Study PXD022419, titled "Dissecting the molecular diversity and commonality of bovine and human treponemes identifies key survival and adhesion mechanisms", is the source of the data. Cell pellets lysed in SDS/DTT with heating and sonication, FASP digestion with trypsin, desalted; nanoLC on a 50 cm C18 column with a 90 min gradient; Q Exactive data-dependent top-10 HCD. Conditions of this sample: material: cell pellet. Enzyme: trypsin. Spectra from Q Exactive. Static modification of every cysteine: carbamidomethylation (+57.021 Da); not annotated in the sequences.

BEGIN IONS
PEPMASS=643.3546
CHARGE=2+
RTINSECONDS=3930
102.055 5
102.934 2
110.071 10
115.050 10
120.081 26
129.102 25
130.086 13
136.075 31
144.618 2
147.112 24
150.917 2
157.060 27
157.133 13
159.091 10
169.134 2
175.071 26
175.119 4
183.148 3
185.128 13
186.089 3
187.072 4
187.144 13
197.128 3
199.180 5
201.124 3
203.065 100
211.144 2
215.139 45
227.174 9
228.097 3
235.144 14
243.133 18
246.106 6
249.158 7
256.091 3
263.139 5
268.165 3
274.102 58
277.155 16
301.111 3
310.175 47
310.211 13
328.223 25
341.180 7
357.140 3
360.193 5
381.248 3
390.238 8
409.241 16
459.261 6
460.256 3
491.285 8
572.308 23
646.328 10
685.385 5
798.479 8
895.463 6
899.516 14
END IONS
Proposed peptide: SDALTLIYVYK, confident, 99%
Mods: none
Chemical formula: C61H96N12O18
Monoisotopic mass: 1284.6966 Da
Error: -1.5 ppm
Bonds covered: 9 of 10
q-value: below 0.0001
Protein: Lipoprotein (HMPREF9195_01028, A0AA87NRL1)
Position in protein: 131-141
Order not shown by the fragments: S1-D2
Ion assignments:
b2 203.065
b3 274.102
y2 310.175
int LT 215.139
immonium Y 136.075
a2 175.071
y1-H2O 129.102
int LTL 328.223
y1 147.112
y4 572.308
int IY 277.155
y3 409.241
int YV-CO 235.144
y7 899.516
int LT-CO 187.144
int LTL-H2O 310.211
y1-NH3 130.086
int AL-CO 157.133
int AL 185.128
int LI 227.174
int TLIY 491.285
int LIY 390.238
y6 798.479
int IY-CO 249.158
a3 246.106
y5 685.385
int LI-CO 199.180
int YV 263.139
int DA 187.072
int LT-H2O 197.128
b3-H2O 256.091